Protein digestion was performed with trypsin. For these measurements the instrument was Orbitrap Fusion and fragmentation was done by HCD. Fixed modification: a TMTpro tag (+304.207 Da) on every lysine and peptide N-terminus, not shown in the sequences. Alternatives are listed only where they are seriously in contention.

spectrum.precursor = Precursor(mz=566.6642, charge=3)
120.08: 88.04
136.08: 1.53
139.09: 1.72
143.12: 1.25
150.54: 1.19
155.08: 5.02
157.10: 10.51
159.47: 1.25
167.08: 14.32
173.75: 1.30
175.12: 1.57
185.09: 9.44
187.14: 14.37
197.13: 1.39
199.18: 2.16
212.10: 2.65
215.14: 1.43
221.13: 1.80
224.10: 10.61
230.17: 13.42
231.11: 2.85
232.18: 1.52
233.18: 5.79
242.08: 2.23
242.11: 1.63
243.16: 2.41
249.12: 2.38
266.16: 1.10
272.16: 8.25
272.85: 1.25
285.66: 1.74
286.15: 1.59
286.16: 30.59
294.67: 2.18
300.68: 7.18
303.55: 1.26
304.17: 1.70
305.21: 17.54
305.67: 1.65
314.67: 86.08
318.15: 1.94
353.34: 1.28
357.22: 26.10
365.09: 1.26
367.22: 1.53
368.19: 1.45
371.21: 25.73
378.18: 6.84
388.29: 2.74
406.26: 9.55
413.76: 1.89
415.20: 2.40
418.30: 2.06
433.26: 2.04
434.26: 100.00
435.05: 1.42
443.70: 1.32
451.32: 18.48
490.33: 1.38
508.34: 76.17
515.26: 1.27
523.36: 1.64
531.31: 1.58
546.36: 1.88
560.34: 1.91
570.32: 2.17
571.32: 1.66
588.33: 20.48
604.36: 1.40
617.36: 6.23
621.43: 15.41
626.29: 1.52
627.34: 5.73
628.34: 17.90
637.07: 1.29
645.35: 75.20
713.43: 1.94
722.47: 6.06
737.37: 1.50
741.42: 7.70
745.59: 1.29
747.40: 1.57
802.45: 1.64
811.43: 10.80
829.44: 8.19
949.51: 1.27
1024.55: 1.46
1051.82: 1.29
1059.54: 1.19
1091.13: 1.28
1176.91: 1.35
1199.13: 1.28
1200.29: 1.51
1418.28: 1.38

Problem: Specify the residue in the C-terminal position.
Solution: That is lysine (K).

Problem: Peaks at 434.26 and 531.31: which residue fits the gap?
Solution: That is a gap of 97.05, so it matches proline (P) (residue mass 97.05).

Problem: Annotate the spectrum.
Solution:
m/z 120.08: imm. F
m/z 155.08: internal PG
m/z 157.10: internal PS-CO
m/z 167.08: internal PS-H2O
m/z 185.09: internal PS
m/z 187.14: internal TI-CO
m/z 197.13: internal TI-H2O
m/z 212.10: internal PGG
m/z 215.14: internal TI
m/z 221.13: internal FT-CO
m/z 224.10: internal GPS-H2O
m/z 231.11: internal FT-H2O
m/z 242.11: internal GPS
m/z 249.12: internal FT
m/z 305.21: tag ion
m/z 406.26: a1
m/z 434.26: b1
m/z 451.32: y1
m/z 490.33: y2-H2O
m/z 508.34: y2
m/z 531.31: b2
m/z 560.34: a3
m/z 570.32: b3-H2O
m/z 588.33: b3
m/z 617.36: a4
m/z 621.43: y3
m/z 627.34: b4-H2O
m/z 645.35: b4
m/z 722.47: y4
m/z 811.43: b6-H2O
m/z 829.44: b6
m/z 1059.54: b8-H2O

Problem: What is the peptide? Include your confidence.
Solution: EPGGPSFTIGK
Confidence in the match: 99%

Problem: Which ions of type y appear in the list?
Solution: y1, y2, y3 and y4.

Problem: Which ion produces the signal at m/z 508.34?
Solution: The signal at m/z 508.34 corresponds to y2, namely the last 2 residues (GK), charge 1+.